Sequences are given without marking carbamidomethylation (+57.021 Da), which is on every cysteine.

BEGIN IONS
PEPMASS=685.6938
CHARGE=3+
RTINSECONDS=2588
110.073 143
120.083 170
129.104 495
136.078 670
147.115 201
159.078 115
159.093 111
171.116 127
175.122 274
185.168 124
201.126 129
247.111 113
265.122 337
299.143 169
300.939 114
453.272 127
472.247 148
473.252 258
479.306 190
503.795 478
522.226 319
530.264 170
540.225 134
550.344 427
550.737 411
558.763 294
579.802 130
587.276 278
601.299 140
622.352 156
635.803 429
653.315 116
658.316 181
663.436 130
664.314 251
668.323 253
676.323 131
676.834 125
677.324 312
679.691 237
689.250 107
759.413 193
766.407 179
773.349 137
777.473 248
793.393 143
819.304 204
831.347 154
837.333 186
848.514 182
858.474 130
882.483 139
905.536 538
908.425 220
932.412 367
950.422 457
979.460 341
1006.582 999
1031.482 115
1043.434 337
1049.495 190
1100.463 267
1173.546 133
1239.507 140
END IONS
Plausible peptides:
#1 EYGKEDDLVTGANIAGFKK: near certain, 99%
PTMs: none; Intensity explained: 46%; Backbone bonds with an ion: 10 of 18; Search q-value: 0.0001; Neutral mass: 2054.060 Da
Explained peaks: y10+ = 1006.582; imm. Y = 136.078; y9+ = 905.536; y1-H2O+ = 129.104; y10++ = 503.795; b8+ = 950.422; y5+ = 550.344; b8-H2O+ = 932.412; a2+ = 265.122; y7+ = 777.473; p-H2O+++ = 679.691; y1+ = 147.115; y4+ = 479.306; b9+ = 1049.495; b7+ = 837.333; y8+ = 848.514; imm. F = 120.083; y6+ = 663.436; VT internal = 201.126; y9++ = 453.272; TG internal = 159.078; b9-H2O+ = 1031.482

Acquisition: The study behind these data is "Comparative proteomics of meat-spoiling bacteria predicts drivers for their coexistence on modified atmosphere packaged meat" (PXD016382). Experimental condition: material: bacterial cells; medium: meat simulation medium; time: exponential growth phase. Peptides were generated by digestion with trypsin. Acquired on Q Exactive HF-X with HCD.